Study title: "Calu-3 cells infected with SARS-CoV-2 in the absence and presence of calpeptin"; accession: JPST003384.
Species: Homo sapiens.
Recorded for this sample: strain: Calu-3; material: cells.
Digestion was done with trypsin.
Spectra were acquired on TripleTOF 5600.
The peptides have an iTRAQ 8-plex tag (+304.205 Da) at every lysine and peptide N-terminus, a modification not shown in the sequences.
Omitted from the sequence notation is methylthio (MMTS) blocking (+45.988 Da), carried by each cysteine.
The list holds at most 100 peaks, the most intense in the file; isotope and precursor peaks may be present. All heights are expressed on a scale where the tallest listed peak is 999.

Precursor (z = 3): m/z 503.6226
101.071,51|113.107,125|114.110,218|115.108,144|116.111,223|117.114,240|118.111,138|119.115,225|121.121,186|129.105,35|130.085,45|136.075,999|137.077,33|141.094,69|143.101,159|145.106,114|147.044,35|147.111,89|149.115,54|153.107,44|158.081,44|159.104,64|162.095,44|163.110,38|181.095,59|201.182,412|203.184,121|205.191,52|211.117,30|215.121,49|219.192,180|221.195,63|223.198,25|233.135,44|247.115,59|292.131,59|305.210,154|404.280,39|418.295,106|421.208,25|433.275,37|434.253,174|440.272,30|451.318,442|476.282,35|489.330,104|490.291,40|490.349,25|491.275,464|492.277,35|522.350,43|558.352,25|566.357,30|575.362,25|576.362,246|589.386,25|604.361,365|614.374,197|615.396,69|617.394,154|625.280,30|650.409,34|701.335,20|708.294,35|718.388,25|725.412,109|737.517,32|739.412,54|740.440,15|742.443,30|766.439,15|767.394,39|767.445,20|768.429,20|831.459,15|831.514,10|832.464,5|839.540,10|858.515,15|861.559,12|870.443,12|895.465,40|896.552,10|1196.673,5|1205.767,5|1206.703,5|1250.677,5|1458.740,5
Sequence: EGLYQYK
Confidence: 0.95
Runners-up: none
Modified residues: only the fixed ones
Precursor error: -2.4 ppm
Protein match: Eukaryotic translation initiation factor 3 subunit A (EIF3A, Q14152)
Position in protein: 69-75
Protein's organism: Homo sapiens
Neutral mass: 1507.846 Da
Peak identities: y1+ (451.318), y2+ (614.374), y3+ (742.443), b1+ (434.253), b2+ (491.275), b3+ (604.361), b5+ (895.465), y3-NH3+ (725.412), a3+ (576.362), internal YQ (292.131), immonium Q (101.071), immonium Y (136.075), tag ion (305.210), reporter ion (113.107), reporter ion (114.110), reporter ion (115.108), reporter ion (116.111), reporter ion (117.114), reporter ion (118.111), reporter ion (119.115), reporter ion (121.121), immonium Y iso1 (137.077), b2+ iso1 (492.277)